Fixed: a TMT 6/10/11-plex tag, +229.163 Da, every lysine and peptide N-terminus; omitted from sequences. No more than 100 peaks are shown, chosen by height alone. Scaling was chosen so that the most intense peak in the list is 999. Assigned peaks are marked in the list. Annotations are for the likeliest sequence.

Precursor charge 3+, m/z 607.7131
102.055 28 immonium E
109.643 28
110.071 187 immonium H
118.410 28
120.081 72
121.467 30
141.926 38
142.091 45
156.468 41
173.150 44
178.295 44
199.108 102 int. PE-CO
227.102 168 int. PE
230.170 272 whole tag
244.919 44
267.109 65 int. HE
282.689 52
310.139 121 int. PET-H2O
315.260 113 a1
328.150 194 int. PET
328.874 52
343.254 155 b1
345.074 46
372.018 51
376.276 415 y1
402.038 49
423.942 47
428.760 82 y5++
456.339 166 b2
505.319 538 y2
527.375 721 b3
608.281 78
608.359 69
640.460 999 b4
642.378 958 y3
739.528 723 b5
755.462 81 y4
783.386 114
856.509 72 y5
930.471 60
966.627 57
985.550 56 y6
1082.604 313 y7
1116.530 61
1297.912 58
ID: ILALVPETIHEK
Confidence in the match: 0.99
Modified residues: only the fixed ones | Chemical formula: C79[13C]8H147N17[15N]2O22 | Error: -0.1 ppm | Cleavages seen: 11 of 11 | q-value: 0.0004 | Protein match: DNA primase (PRIM1, A0A8C0MZB4) | Position in protein: 243-254 | Organism: Canis lupus

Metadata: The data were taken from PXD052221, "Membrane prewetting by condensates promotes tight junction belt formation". The sample analysed here came from Canis lupus familiaris. Sample conditions: strain: MDCK-II. Peptides were produced with trypsin as the protease. The peptides were measured on Orbitrap Fusion Lumos.